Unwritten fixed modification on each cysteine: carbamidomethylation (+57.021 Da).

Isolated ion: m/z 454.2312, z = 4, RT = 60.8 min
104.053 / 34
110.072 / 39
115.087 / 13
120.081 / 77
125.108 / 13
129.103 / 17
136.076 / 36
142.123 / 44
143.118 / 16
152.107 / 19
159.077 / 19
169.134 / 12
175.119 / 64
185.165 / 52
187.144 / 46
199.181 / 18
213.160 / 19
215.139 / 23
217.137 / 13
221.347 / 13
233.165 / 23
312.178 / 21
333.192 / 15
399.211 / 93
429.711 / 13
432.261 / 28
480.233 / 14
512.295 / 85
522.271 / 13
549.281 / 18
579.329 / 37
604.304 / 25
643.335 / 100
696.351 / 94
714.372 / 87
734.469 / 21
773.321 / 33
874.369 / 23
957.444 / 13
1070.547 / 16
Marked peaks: 175.119 (y1) | 312.178 (y2) | 399.211 (y3) | 512.295 (y4) | 643.335 (y5) | 714.372 (y6) | 1070.547 (y9) | 604.304 (y10++) | 215.139 (b2) | 187.144 (a2) | 159.077 (int TG) | 104.053 (imm M) | 110.072 (imm H) | 120.081 (imm F)
What it could be:
1) LTGSTFHDQIAMLSHR: high, 99%
Modifications: none; Elemental formula: C78H124N24O24S; Calculated mass: 1812.8941 Da; Cleavages seen: 9 of 15; Neutral mass: 1812.896 Da; Stretches of unproven order: L1-T2, G3-F6, D8-I10

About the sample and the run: Sample: Homo sapiens. Conditions of this sample: material: bladder tissue; method: LC-MS/MS, Q Exactive HF. Fragmentation method: HCD.